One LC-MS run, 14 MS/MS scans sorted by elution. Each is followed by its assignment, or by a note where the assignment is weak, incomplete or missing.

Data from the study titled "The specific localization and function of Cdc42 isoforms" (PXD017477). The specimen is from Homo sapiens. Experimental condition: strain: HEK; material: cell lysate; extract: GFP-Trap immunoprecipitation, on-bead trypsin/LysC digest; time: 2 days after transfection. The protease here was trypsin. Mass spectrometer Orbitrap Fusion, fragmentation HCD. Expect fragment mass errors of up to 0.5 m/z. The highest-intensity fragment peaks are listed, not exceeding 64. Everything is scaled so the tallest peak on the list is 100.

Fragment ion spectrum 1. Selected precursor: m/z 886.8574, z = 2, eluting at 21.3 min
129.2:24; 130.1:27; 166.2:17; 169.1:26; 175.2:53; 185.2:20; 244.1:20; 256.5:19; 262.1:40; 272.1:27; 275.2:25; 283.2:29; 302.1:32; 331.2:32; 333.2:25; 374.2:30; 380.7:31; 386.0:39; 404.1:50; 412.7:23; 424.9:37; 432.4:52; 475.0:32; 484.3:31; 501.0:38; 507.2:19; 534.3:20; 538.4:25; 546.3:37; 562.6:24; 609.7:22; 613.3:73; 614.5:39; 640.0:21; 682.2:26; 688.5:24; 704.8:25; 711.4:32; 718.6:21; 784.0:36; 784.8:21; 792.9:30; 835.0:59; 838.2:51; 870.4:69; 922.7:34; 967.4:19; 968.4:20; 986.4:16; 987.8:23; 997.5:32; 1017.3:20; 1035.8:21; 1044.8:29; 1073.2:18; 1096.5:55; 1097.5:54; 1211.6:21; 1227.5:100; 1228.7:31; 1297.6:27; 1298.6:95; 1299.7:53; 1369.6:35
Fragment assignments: 175.2 y1+, 244.1 y2-H2O+, 262.1 y2+, 333.2 b4+, 404.1 b5+, 475.0 b6+, 484.3 y9++, 507.2 y5+, 546.3 b7+, 838.2 y8+, 967.4 y9+, 1096.5 y10+, 1227.5 y11+, 1228.7 y11+ isotope, 1298.6 y12+, 1299.7 y12+ isotope, 1369.6 y13+
Hits:
  AACSAAAMEEDSEASSSR (90%)
Protein: Ubiquitin-protein ligase E3A (UBE3A, Q05086); Protein positions: 196-213; Protein's organism: Homo sapiens; Measured neutral mass: 1771.700 Da

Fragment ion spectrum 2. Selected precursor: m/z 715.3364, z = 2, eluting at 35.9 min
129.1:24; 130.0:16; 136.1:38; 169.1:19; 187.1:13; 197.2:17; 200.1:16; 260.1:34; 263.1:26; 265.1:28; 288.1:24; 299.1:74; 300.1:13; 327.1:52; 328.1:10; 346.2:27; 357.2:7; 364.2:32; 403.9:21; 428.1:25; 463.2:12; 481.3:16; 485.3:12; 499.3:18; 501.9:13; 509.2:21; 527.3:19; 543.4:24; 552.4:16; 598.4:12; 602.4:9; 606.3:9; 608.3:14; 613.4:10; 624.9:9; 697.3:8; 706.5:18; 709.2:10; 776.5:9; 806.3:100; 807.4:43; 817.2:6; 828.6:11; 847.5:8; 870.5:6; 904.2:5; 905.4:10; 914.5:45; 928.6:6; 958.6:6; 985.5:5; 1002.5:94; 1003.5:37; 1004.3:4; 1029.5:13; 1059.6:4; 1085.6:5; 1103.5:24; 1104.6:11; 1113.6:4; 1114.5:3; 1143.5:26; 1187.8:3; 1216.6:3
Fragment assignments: 129.1 y1-H2O+, 200.1 y2-H2O+, 299.1 a2+, 327.1 b2+, 403.9 y8++, 428.1 b3+, 501.9 y10++, 543.4 y11-H2O++, 552.4 y11++, 606.3 y6+ or b5-H2O+, 624.9 y12-H2O++, 706.5 parent-H2O++, 709.2 y7+, 806.3 y8+, 807.4 y8+ isotope, 905.4 y9+, 985.5 y10-NH3+, 1002.5 y10+, 1003.5 y10+ isotope, 1085.6 y11-H2O+, 1103.5 y11+, 1104.6 y11+ isotope
Hits:
  YYTPVPCESATAK (90%)
Protein: Signal transducer and activator of transcription 5B (STAT5B, P51692); Protein positions: 682-694; Protein's organism: Homo sapiens; Measured neutral mass: 1428.658 Da

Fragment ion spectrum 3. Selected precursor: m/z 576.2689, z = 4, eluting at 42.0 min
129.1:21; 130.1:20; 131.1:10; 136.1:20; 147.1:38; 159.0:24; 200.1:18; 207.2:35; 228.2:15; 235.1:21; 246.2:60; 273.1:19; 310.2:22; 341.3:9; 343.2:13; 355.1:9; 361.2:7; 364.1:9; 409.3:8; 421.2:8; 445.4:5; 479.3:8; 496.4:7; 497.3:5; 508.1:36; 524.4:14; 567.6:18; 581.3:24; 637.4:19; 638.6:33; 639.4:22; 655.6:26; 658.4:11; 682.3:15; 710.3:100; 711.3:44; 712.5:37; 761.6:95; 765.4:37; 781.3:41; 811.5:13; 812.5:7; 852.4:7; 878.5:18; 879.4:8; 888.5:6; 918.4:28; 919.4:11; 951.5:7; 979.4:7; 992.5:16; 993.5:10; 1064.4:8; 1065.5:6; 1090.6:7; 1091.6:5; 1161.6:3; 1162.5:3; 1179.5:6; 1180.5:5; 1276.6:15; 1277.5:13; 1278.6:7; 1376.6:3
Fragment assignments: 129.1 y1-H2O+ or a1+, 136.1 immonium Y, 147.1 y1+, 159.0 immonium W, 228.2 y2-H2O+, 246.2 y2+, 343.2 y3-H2O+, 361.2 y3+, 421.2 b3+, 508.1 y12+++, 524.4 b4+, 581.3 b5+, 655.6 y10++, 682.3 a6+, 710.3 b6+, 711.3 b6+ isotope, 712.5 y11++, 761.6 y12++, 781.3 b7+, 852.4 y14-H2O++, 878.5 b8+, 879.4 b8+ isotope
Hits:
  RYTCGEAPDYDRSQWLDVK (90%)
Protein: Glutathione S-transferase Mu 3 (GSTM3, P21266); Protein positions: 36-54; Protein's organism: Homo sapiens; Measured neutral mass: 2301.046 Da

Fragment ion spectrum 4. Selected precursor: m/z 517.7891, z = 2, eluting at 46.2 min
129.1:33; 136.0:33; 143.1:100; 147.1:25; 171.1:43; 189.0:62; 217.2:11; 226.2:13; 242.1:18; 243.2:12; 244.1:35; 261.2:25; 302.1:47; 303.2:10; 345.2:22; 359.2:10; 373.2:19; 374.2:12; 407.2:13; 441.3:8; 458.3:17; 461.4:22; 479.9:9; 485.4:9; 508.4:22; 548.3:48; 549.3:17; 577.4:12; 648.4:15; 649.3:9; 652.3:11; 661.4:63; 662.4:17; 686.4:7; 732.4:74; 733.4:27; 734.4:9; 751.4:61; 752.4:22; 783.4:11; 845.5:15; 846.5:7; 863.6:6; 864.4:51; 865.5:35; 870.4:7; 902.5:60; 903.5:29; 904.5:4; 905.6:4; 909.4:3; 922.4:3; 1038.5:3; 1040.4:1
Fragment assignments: 129.1 y1-H2O+, 136.0 immonium Y, 143.1 a2+, 147.1 y1+, 171.1 b2+, 226.2 y2-H2O+, 244.1 y2+, 359.2 a4+, 407.2 y3+, 458.3 b5+, 577.4 y5+, 648.4 y6+, 751.4 y7+, 752.4 y7+ isotope, 864.4 y8+, 865.5 y8+ isotope, 870.4 b9-H2O+
Hits:
  AVICAGLYPK (90%)
Protein: ATP-dependent DNA/RNA helicase DHX36 (DHX36, Q9H2U1); Protein positions: 833-842; Protein's organism: Homo sapiens; Measured neutral mass: 1033.564 Da

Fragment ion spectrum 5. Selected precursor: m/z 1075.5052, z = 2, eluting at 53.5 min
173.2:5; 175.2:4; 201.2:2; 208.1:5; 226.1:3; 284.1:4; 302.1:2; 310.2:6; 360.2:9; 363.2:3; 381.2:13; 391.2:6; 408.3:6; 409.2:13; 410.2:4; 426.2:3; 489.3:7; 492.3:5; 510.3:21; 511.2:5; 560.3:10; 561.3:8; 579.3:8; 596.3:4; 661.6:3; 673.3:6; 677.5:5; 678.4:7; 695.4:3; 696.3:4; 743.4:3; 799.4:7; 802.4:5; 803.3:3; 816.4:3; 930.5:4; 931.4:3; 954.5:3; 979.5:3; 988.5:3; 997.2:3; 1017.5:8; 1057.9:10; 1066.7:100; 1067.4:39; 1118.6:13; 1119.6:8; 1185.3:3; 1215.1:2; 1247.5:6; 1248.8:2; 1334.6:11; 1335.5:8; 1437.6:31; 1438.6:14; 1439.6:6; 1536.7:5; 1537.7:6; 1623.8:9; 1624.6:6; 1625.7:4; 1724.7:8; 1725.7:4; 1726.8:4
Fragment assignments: 175.2 y1+, 208.1 b2-H2O+, 226.1 b2+, 310.2 b3-NH3+, 360.2 y3+, 408.3 b4-H2O+, 409.2 b4-NH3+, 410.2 b4-NH3+ isotope, 426.2 b4+, 489.3 y4+, 510.3 b5-NH3+, 511.2 b5-NH3+ isotope, 560.3 y5+, 596.3 b6-H2O+, 673.3 y6+, 695.4 b7-H2O+, 696.3 b7-NH3+, 799.4 b8-NH3+, 802.4 y7+, 803.3 y7+ isotope, 816.4 b8+, 930.5 y8+, 931.4 y8+ isotope, 1017.5 y9+, 1066.7 parent-H2O++, 1118.6 y10+, 1119.6 y10+ isotope, 1247.5 y11+, 1334.6 y12+, 1335.5 y12+ isotope, 1437.6 y13+, 1438.6 y13+ isotope, 1536.7 y14+, 1537.7 y14+ isotope, 1623.8 y15+, 1624.6 y15+ isotope, 1724.7 y16+, 1725.7 y16+ isotope
Hits:
  QPTVTSVCSETSQELAEGQR (90%)
Protein: PDZ and LIM domain protein 5 (PDLIM5, Q96HC4); Protein positions: 206-225; Protein's organism: Homo sapiens; Measured neutral mass: 2148.996 Da

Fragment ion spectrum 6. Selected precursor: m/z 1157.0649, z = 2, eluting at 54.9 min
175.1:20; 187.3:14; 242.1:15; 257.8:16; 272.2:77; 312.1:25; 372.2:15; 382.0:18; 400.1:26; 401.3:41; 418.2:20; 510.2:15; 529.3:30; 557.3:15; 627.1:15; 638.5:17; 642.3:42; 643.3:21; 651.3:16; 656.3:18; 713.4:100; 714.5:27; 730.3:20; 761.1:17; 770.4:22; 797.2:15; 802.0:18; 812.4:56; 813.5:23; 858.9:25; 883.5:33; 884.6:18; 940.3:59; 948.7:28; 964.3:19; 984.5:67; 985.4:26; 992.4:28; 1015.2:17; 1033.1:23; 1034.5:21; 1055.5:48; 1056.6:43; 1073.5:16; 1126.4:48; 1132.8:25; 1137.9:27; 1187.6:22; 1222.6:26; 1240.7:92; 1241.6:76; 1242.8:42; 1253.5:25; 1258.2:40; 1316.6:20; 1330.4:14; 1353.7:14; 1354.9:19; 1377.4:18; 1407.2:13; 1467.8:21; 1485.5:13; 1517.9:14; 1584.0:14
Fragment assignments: 175.1 y1+, 242.1 b3-H2O+, 272.2 y2+, 400.1 b5-H2O+, 401.3 y3+, 418.2 b5+, 529.3 y4+, 642.3 y5+, 643.3 y5+ isotope, 713.4 y6+, 714.5 y6+ isotope, 812.4 y7+, 813.5 y7+ isotope, 883.5 y8+, 884.6 y8+ isotope, 948.7 y18++, 984.5 y9+, 985.4 y9+ isotope, 1055.5 y10+, 1073.5 b11+, 1126.4 y11+, 1187.6 b12+, 1222.6 y12-H2O+, 1240.7 y12+, 1241.6 y12+ isotope, 1353.7 y13+, 1467.8 y14+
Hits:
  ASTASPCNNNINAATAVALQEPR (90%)
Protein: La-related protein 4 (LARP4, Q71RC2); Protein positions: 593-615; Protein's organism: Homo sapiens; Measured neutral mass: 2312.115 Da

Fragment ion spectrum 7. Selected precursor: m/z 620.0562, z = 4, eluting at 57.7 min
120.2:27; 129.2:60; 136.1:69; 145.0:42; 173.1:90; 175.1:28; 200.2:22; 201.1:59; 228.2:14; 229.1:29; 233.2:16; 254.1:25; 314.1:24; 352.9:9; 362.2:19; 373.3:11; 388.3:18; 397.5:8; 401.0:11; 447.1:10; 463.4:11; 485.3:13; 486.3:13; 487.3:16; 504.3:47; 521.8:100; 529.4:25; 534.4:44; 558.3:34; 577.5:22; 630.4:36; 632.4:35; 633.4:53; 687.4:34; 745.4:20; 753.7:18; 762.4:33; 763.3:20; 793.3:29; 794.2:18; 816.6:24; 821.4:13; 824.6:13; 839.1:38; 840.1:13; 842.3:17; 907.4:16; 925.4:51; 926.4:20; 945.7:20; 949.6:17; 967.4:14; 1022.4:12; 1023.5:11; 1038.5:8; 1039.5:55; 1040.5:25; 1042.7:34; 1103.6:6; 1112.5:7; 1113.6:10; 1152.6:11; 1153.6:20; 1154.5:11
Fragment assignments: 120.2 immonium F, 129.2 y1-H2O+, 136.1 immonium Y, 145.0 a2+, 173.1 b2+, 254.1 b3-H2O+, 362.2 y3+, 373.3 a4+, 463.4 y8++, 504.3 b5+, 534.4 y5+, 633.4 y6+, 745.4 y7-NH3+, 762.4 y7+, 763.3 y7+ isotope, 816.6 y14++, 925.4 y8+, 926.4 y8+ isotope, 1039.5 y9+, 1040.5 y9+ isotope, 1152.6 y10+
Hits:
  ATVECVKDQFGFINYEVGDSKK (90%)
Protein: Cold shock domain-containing protein E1 (CSDE1, O75534); Protein positions: 676-697; Protein's organism: Homo sapiens; Measured neutral mass: 2476.196 Da

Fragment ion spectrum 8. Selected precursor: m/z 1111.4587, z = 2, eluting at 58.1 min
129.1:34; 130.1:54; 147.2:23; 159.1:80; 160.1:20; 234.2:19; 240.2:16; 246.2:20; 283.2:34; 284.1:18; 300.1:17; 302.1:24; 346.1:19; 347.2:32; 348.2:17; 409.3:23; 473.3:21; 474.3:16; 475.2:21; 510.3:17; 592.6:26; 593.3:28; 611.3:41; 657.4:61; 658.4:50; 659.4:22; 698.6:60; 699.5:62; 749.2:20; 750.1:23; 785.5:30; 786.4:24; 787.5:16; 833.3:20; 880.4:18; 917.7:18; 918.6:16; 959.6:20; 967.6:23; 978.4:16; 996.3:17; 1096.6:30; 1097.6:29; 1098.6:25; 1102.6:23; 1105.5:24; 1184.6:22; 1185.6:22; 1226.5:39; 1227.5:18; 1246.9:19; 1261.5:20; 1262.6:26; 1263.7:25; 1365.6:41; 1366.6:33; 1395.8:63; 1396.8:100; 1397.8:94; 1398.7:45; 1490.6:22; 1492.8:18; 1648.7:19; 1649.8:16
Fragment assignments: 129.1 y1-H2O+, 130.1 y1-NH3+, 147.2 y1+, 246.2 y2+, 346.1 b3+, 409.3 y3+, 475.2 b4+, 593.3 y5-H2O+, 611.3 y5+, 833.3 b7+, 880.4 y8+, 967.6 y18++, 978.4 b8-H2O+, 996.3 b8+, 1102.6 parent-H2O++, 1226.5 y12+, 1227.5 y12+ isotope, 1490.6 y14+
Hits:
  [+42.0106]-MDGEEKTYGGCEGPDAMYVK (90%)
Protein: Elongin-C (ELOC, Q15369); Protein positions: 1-20; Protein's organism: Homo sapiens; Measured neutral mass: 2220.903 Da

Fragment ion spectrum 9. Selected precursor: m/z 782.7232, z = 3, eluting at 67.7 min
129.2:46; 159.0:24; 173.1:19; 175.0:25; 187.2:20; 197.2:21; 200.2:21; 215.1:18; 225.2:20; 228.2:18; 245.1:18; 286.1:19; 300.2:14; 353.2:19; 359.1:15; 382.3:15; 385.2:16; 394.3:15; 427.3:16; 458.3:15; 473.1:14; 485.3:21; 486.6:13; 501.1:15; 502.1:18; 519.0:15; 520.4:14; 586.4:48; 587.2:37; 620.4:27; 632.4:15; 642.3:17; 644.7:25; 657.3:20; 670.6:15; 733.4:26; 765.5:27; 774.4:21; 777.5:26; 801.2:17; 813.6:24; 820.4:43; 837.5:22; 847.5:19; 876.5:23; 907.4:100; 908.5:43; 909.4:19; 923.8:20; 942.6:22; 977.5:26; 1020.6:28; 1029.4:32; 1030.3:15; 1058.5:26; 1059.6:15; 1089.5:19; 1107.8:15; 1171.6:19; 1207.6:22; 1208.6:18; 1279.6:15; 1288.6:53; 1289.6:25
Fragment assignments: 159.0 b2+, 175.0 y1+, 473.1 b9++, 501.1 b5-H2O+, 502.1 b5-NH3+, 519.0 b5+, 620.4 y5+, 632.4 b6+, 644.7 y12++, 733.4 y6+, 765.5 y14++, 801.2 y15++, 820.4 y7+, 907.4 y8+, 908.5 y8+ isotope, 1020.6 y9+, 1029.4 y19++, 1058.5 b10+, 1059.6 b10+ isotope, 1288.6 y12+, 1289.6 y12+ isotope
Hits:
  TGMNDLNAKLPGNISSLNVECR (90%)
Protein: Poly(ADP-ribose) glycohydrolase (PARG, Q86W56); Protein positions: 377-398; Protein's organism: Homo sapiens; Measured neutral mass: 2345.148 Da

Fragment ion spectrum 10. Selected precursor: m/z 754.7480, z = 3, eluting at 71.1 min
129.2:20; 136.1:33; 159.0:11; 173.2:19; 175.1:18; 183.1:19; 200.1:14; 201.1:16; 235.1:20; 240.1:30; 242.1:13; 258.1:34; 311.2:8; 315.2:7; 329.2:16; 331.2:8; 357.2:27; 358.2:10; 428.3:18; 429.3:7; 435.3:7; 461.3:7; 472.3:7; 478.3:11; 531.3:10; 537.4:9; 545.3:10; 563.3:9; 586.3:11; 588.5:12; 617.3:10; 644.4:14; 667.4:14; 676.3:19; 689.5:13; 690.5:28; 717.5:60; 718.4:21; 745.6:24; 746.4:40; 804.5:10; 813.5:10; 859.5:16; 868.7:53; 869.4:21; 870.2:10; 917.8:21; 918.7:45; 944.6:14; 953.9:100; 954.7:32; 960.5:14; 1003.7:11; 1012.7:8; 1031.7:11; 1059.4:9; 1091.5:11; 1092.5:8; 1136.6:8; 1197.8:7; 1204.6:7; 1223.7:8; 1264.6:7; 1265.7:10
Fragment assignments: 136.1 immonium Y, 175.1 y1+, 331.2 y2+, 428.3 y7++, 545.3 b4+, 644.4 y5-NH3+, 745.6 y13++, 859.5 y15++
Hits:
  QYRPLDPLVPMPPPRSSRR (65%)
  anything else (35%)
Measured neutral mass: 2261.222 Da

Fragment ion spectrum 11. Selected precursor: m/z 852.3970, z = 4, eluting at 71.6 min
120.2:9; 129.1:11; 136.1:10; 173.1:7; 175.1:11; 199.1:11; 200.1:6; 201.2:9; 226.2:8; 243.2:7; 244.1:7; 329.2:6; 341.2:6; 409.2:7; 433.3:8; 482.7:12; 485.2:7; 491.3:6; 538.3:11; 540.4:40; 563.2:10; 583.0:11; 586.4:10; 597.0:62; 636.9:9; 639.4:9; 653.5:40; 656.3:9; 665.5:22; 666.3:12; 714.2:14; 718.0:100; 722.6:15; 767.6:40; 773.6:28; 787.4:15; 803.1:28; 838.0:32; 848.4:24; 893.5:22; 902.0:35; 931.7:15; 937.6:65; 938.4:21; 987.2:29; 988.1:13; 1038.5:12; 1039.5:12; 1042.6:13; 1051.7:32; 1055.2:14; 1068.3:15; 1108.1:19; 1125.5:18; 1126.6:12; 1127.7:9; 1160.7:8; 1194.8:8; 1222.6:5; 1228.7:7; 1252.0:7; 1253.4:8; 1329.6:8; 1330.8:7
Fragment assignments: 120.2 immonium F, 175.1 y1+, 226.2 b2-H2O+, 341.2 b3-NH3+, 409.2 y3+, 433.3 b7++, 482.7 b8++, 491.3 y8++, 538.3 y4+, 540.4 b9++, 563.2 y10++, 597.0 b10++, 636.9 y11++, 653.5 b11++, 665.5 y12++, 718.0 b12++, 767.6 b13++, 773.6 y14++, 803.1 b14++, 838.0 y15++, 902.0 y16++, 931.7 b16++, 937.6 y17++, 987.2 y18++, 1038.5 y9+, 1042.6 y19-H2O++, 1051.7 y19++, 1055.2 y28+++, 1068.3 b19++, 1108.1 y20++, 1125.5 y10+, 1126.6 y10+ isotope, 1329.6 y12+, 1330.8 y12+ isotope
Hits:
  NENVDRHVDLLEVAQETDGFSGSDLKEMCR (90%)
Protein: Outer mitochondrial transmembrane helix translocase (ATAD1, Q8NBU5); Protein positions: 275-304; Protein's organism: Homo sapiens; Measured neutral mass: 3405.559 Da

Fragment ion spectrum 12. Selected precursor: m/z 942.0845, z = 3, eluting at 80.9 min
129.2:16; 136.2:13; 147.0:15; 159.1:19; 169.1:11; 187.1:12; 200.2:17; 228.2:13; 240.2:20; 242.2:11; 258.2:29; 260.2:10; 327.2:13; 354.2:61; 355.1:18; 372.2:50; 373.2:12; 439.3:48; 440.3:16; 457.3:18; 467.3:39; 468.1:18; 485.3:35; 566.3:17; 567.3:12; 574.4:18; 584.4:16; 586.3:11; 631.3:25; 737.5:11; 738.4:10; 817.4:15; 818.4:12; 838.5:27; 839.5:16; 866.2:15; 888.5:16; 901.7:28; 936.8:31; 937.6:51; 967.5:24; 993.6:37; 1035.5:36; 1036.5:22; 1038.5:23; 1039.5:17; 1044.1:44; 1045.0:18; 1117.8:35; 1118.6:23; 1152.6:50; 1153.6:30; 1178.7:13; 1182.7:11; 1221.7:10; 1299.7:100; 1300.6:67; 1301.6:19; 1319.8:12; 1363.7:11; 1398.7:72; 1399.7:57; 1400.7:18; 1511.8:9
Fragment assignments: 159.1 immonium W, 169.1 b2-H2O+, 187.1 b2+, 467.3 y13+++, 574.4 y6+, 631.3 y7+, 817.4 y8+, 866.2 y16++, 888.5 y9+, 901.7 y17++, 993.6 y19++, 1035.5 y10+, 1036.5 y10+ isotope, 1044.1 y20++, 1117.8 y21++, 1319.8 y25++
Hits:
  VSCGDEFTIAATDDNHIFAWGNGGNGR (90%)
Protein: Serine/threonine-protein kinase Nek9 (NEK9, Q8TD19); Protein positions: 655-681; Protein's organism: Homo sapiens; Measured neutral mass: 2823.232 Da

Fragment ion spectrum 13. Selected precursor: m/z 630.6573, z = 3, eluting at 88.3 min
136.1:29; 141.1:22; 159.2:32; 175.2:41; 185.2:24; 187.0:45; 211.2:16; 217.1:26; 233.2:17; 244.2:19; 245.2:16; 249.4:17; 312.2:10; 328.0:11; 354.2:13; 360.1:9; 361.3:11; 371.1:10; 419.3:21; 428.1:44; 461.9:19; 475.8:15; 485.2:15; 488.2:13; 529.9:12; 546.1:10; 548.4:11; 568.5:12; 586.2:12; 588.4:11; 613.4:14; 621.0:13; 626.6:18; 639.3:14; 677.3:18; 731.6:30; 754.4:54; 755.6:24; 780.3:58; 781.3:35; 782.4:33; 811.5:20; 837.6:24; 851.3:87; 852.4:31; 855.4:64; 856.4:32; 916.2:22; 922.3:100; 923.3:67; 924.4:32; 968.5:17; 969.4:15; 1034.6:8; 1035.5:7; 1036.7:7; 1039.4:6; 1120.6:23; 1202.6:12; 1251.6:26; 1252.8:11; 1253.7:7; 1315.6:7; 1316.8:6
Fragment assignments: 175.2 y1+, 419.3 y3+ or b7-H2O++, 428.1 b7++, 461.9 y8++, 475.8 b8-H2O++, 485.2 b8++, 626.6 y11++, 639.3 b5+, 677.3 y5+, 754.4 b6+, 780.3 y6+, 781.3 y6+ isotope, 851.3 y7+, 852.4 y7+ isotope, 855.4 b7+, 856.4 b7+ isotope, 922.3 y8+, 923.3 y8+ isotope, 968.5 b8+, 1035.5 y9+, 1039.4 b9+, 1251.6 y11+
Hits:
  QRQLLDTIAACEEMLR (90%)
Protein: Uncharacterized protein C1orf122 (C1orf122, Q6ZSJ8); Protein positions: 51-66; Protein's organism: Homo sapiens; Measured neutral mass: 1888.950 Da

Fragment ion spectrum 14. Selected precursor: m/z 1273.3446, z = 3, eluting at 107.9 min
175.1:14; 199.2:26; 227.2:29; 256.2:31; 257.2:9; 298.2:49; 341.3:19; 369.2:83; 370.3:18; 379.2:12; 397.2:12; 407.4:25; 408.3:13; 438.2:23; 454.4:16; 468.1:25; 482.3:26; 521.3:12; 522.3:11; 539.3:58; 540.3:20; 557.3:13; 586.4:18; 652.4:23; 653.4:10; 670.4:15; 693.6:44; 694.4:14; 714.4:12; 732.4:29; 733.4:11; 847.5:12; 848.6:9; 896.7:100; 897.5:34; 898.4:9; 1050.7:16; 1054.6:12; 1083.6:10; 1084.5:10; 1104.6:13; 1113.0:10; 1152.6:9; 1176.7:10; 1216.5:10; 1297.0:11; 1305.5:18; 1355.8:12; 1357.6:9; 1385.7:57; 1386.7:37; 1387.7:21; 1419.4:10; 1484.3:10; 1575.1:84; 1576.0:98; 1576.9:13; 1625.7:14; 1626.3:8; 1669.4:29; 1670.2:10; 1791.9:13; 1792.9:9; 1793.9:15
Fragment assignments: 175.1 y1+, 199.2 a2+, 227.2 b2+, 298.2 b3+, 369.2 b4+, 370.3 b4+ isotope, 482.3 b5+, 586.4 y5-H2O+, 652.4 b7-H2O+, 653.4 b7-H2O+ isotope, 670.4 b7+, 693.6 y13++, 714.4 y7-H2O+, 732.4 y7+, 733.4 y7+ isotope, 847.5 y8+, 896.7 y17++, 1083.6 y21++, 1104.6 y10+, 1113.0 y32+++, 1176.7 y23++, 1305.5 y25++, 1357.6 b27++, 1385.7 y13+, 1386.7 y13+ isotope, 1575.1 y30++, 1625.7 y31++, 1791.9 y17+, 1793.9 b18-NH3+
Hits:
  LIAALSTPSQQVQESVASCLPPLVPAIKEDAGGMIQR (90%)
Protein: Stalled ribosome sensor GCN1 (GCN1, Q92616); Protein positions: 1344-1380; Protein's organism: Homo sapiens; Measured neutral mass: 3817.012 Da